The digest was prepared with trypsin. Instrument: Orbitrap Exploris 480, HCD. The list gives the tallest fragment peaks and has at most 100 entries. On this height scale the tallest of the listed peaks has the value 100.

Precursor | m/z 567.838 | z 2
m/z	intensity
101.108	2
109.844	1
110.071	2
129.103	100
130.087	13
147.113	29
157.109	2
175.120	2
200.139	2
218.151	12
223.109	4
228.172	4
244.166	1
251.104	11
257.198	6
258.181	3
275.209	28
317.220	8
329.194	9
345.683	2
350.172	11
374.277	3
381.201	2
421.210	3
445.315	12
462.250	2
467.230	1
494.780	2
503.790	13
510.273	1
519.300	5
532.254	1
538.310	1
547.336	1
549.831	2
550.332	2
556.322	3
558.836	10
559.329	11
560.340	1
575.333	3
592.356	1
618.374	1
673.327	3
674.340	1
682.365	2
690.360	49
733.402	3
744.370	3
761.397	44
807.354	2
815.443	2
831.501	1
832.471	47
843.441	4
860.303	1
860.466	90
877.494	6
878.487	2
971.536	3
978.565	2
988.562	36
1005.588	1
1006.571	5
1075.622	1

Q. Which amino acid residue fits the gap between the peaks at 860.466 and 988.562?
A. A residue mass of 128.095, that of lysine (K), matches the observed gap of 128.096.

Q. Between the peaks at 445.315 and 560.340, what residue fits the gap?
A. The observed gap, 115.025, agrees with the residue mass of aspartate (D), 115.027.

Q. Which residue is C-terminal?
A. Lysine (K)

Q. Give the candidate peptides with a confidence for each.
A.
1. RFGTIDAVKK, probability 99%

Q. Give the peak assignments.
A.
129.103,y1-H2O+
860.466,b8+
690.360,b6+
832.471,a8+
761.397,b7+
988.562,b9+
147.113,y1+
275.209,y2+
130.087,y1-NH3+
445.315,y4+
559.329,precursor-NH3++
558.836,precursor-H2O++
257.198,y2-H2O+
228.172,internal VK
843.441,b8-NH3+
673.327,b6-NH3+
374.277,y3+
575.333,b5+
733.402,a7+
744.370,b7-NH3+
971.536,b9-NH3+
258.181,y2-NH3+
978.565,y9+
381.201,b7++
345.683,b6++
101.108,immonium K
462.250,b4+
494.780,b9++
560.340,y5+
547.336,a5+
831.501,y8+

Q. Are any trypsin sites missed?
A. 2 altogether: after R1 and K9.

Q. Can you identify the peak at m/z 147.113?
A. m/z 147.113 is assigned as y1+, that is, the last residue (K), charge 1+.

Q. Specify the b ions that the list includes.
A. b4, b5, b6, b7, b8 and b9.

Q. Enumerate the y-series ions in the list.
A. y1, y2, y3, y4, y5, y8 and y9.